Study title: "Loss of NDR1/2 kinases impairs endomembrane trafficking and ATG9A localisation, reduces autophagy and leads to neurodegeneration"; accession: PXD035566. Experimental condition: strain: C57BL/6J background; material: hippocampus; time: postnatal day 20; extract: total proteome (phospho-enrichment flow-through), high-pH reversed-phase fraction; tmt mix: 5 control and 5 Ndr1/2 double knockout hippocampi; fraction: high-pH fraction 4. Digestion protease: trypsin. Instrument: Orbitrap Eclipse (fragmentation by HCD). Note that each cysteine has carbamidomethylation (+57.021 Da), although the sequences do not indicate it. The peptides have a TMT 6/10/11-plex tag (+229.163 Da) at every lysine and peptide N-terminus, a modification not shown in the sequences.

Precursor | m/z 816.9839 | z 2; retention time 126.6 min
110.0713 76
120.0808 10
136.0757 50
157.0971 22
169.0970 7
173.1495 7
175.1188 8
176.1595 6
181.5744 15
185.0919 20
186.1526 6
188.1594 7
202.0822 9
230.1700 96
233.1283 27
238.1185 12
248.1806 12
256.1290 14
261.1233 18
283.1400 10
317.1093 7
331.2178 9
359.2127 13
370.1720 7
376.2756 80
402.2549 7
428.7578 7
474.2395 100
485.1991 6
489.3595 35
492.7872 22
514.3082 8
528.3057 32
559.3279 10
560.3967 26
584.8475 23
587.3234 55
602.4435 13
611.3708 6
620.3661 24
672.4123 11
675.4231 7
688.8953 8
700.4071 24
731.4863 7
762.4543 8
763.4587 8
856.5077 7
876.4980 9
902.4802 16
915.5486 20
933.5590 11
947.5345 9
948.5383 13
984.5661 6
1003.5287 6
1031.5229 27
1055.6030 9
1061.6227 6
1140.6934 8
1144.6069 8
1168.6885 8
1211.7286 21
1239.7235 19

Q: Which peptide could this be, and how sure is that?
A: {"EDLIW[+15.9949]EILK": "high"}

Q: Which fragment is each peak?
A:
m/z 230.1700: intact tag
m/z 331.2178: a1
m/z 359.2127: b1
m/z 376.2756: y1
m/z 474.2395: b2
m/z 489.3595: y2
m/z 559.3279: a3
m/z 587.3234: b3
m/z 602.4435: y3
m/z 672.4123: a4
m/z 700.4071: b4
m/z 731.4863: y4
m/z 902.4802: b5
m/z 915.5486: y5-H2O
m/z 933.5590: y5
m/z 1003.5287: a6
m/z 1031.5229: b6
m/z 1144.6069: b7